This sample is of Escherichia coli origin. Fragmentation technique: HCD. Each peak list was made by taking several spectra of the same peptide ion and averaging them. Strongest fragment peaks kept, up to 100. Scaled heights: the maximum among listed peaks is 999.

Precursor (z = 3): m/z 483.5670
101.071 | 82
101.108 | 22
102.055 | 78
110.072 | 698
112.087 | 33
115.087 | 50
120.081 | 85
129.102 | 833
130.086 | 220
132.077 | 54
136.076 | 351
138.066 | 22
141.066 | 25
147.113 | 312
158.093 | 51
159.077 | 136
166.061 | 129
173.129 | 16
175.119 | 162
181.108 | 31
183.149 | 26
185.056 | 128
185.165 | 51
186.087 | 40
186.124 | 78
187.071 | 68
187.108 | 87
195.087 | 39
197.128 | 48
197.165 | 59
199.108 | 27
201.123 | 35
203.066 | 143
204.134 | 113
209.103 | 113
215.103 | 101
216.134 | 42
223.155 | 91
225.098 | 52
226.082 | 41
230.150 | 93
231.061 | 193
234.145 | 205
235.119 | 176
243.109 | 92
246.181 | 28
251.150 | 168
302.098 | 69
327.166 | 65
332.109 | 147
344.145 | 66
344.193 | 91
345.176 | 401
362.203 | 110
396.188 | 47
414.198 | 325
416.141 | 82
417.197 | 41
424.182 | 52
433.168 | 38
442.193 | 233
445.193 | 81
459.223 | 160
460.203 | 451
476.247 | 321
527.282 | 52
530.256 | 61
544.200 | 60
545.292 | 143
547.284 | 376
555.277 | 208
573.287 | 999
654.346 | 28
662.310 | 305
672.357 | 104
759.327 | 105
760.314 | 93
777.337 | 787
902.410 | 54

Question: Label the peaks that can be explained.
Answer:
* 147.113 = y1
* 234.145 = y2
* 362.203 = y3
* 476.247 = y4
* 547.284 = y5
* 662.310 = y6
* 777.337 = y7
* 230.150 = b2
* 345.176 = b3
* 460.203 = b4
* 573.287 = b5
* 672.357 = b6
* 902.410 = b8
* 129.102 = y1-H2O
* 130.086 = y1-NH3
* 216.134 = y2-H2O
* 344.193 = y3-H2O
* 459.223 = y4-NH3
* 530.256 = y5-NH3
* 759.327 = y7-H2O
* 760.314 = y7-NH3
* 327.166 = b3-H2O
* 442.193 = b4-H2O
* 555.277 = b5-H2O
* 654.346 = b6-H2O
* 101.108 = a1
* 545.292 = a5
* 158.093 = AN-CO internal
* 159.077 = DA-CO internal
* 186.087 = AN internal
* 187.071 = DA internal
* 187.108 = VD-CO internal
* 203.066 = DD-CO internal
* 215.103 = VD internal
* 231.061 = DD internal
* 243.109 = NQ internal
* 302.098 = DDA internal
* 332.109 = TDD internal
* 344.145 = DDL internal
* 416.141 = DDAN internal
* 445.193 = TDDL internal
* 101.071 = imm(Q)

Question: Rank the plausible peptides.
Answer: KTDDLVDDANQSK
Est. probability: 99%

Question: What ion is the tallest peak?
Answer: What appears at m/z 573.287 is b5, namely the first 5 residues (KTDDL), charge 1+.